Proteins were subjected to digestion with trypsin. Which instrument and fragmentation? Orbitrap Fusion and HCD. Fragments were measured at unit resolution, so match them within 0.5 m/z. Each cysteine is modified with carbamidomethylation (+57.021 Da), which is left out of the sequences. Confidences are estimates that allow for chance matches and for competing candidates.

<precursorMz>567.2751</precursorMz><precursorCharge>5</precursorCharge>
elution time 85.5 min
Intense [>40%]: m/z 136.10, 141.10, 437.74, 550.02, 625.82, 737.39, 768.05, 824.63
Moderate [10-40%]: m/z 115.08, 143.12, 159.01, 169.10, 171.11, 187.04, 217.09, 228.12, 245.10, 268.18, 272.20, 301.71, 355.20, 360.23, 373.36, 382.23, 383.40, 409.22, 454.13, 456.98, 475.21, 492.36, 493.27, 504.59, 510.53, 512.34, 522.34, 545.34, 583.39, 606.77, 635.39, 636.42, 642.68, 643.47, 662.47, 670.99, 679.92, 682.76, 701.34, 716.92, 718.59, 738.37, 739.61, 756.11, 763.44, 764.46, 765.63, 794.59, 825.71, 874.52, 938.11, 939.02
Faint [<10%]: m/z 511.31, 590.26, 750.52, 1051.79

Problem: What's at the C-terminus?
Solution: Arginine, symbol R.

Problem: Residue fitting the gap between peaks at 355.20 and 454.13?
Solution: Between the peaks lies a gap of 98.93, matching valine (V), for which the residue mass is 99.07.

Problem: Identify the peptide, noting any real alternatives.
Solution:
1. ADPAVNYGGIGAVIGHEISHHFDDQGR (prob. 99%)

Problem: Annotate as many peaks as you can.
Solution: 768.05 y13++ | 625.82 y17+++ | 136.10 imm. Y | 824.63 y14++ | 550.02 y9++ or y14+++ | 437.74 y7++ | 737.39 y6+ | 670.99 y11++ | 739.61 y12++ | 360.23 y3+ | 938.11 y17++ | 169.10 b2-H2O+ | 874.52 y7+ | 187.04 b2+ | 475.21 y4+ | 454.13 b5+ | 355.20 b4+ | 738.37 y6+ isotope | 1051.79 y20++ | 590.26 y5+

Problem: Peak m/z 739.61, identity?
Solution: m/z 739.61 is due to y12++, that is, the last 12 residues (HEISHHFDDQGR), charge 2+.

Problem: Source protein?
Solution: M13 family metallopeptidase (HKX05_06450, A0A7Y7QU61, Sphingomonas sanguinis), residues 508 to 534 (not unique: other genes encoding it, 4).

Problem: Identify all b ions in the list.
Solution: b2, b4 and b5.

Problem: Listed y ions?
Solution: y3, y4, y5, y6, y7, y11, y12, y13, y14, y17 and y20.